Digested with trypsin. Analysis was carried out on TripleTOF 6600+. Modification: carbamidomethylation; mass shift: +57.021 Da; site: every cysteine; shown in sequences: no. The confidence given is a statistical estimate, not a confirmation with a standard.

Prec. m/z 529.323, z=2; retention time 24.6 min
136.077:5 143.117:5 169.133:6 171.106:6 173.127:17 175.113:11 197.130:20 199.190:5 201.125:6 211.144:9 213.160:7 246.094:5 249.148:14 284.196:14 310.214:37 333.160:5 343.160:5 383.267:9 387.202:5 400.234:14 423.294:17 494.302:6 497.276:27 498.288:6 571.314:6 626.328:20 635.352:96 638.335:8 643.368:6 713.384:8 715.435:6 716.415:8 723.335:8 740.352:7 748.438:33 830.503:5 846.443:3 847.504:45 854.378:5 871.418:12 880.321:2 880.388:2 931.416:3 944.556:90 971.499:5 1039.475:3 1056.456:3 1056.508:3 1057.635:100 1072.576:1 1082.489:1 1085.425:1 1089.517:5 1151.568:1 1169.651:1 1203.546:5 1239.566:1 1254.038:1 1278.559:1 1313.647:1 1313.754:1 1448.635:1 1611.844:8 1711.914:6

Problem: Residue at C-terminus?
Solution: Arginine (R)

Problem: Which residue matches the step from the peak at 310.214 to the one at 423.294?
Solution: The difference is 113.080, which corresponds to leucine or isoleucine (L/I), residue mass 113.084.

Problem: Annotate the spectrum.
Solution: 635.352: y5+, 748.438: y6+, 847.504: y7+, 944.556: y8+, 211.144: b2+, 310.214: b3+, 423.294: b4+, 1057.635: precursor+, 169.133: internal-PV-CO, 173.127: internal-IS-CO, 197.130: internal-PV, 201.125: internal-IS, 213.160: internal-VL, 136.077: imm(Y)

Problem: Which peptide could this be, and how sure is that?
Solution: IPVLPISYR
Posterior probability: 95%